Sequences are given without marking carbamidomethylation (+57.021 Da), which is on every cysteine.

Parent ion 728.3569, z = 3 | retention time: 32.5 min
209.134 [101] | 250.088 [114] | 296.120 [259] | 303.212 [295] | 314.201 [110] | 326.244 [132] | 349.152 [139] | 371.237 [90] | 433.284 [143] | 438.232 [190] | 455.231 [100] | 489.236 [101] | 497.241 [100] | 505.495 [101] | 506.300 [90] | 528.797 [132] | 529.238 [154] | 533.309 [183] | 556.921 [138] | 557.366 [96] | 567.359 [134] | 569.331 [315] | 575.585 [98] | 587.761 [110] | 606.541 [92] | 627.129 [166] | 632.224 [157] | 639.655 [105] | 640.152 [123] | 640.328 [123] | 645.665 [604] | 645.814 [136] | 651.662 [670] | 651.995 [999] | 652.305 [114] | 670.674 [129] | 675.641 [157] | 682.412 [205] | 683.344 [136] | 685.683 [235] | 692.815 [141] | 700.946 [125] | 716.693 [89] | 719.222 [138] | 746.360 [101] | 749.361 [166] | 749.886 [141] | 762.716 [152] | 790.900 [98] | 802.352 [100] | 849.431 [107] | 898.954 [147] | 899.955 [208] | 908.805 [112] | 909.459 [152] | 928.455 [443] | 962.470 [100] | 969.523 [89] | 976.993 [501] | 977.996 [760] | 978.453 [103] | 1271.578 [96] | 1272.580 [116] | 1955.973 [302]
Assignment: ETPGTTVLLYDQTCATEKR
P(correct): 0.99
Mods: only the fixed ones | Molecular formula: C92H151N25O34S | Theoretical neutral mass: 2182.0576 Da | Mass error: -4.0 ppm | Explained intensity: 33% | Bond coverage: 9 of 18 | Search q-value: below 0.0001 | Species: Caulobacter vibrioides | Neutral mass: 2182.049 Da | Residues the ladder does not order: E1-T2, T6-V7, Y10-D11, Q12-A15, T16-E17, K18-R19
What each peak is: y2 303.212; y8 2+ 497.241; y4 533.309; y17 3+ 651.662; y17 3+ 13C 651.995; y6-H2O 746.360; y12 2+ 749.361; y14 2+ 849.431; y15 2+ 899.955; y16 2+ 928.455; y17 2+ 976.993; y10 1271.578; y10 13C 1272.580

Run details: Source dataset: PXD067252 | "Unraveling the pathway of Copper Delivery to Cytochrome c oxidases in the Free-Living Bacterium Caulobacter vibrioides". Origin (species): Caulobacter vibrioides NA1000. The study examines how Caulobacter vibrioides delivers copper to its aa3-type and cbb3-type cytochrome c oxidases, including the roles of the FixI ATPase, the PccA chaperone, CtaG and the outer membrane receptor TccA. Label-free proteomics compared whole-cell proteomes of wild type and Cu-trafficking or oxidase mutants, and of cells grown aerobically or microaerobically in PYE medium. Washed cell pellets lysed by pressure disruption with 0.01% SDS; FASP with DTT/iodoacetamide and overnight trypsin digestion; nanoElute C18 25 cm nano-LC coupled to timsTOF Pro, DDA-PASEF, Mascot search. The sample: strain: NA1000; material: whole cells. Protein cleavage by trypsin. The peptides were measured on timsTOF Pro.